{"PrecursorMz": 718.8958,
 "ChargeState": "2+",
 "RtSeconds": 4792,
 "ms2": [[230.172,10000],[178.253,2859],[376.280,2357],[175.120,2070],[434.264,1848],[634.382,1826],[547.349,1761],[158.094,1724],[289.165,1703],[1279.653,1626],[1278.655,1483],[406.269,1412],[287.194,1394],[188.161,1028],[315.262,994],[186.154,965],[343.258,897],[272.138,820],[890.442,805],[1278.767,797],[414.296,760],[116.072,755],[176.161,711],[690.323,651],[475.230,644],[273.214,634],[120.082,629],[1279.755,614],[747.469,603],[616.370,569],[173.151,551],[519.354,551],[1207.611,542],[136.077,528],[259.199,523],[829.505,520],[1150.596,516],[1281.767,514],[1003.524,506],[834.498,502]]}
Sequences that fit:
#1 [+229.1629]-GFISLSQGEGGR: 99%
PTMs: a TMT 6/10/11-plex tag on the N-terminus; Calculated mass: 1435.7622 Da; Backbone bonds with an ion: 9 of 11; Taxon: Desulfitobacterium hafniense
Fragment assignments:
120.08  Imm-F
158.09  y1-NH3
175.12  y1
230.17  tag ion
259.20  a1
272.14  y3-NH3
287.19  b1
289.17  y3
406.27  a2
434.26  b2
475.23  y5
519.35  a3
547.35  b3
616.37  b4-H2O
634.38  b4
690.32  y7
747.47  b5
834.50  b6
890.44  y9
1003.52  y10
1150.60  y11

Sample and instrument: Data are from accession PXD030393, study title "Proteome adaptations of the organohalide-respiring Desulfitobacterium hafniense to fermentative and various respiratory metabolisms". The sample was prepared from Desulfitobacterium hafniense DCB-2. Sample details: strain: DCB-2; material: cells; extract: OFF-Gel peptide fraction; fraction: 07. The digestion used trypsin. Note that the data were acquired on Orbitrap Fusion Lumos with HCD fragmentation.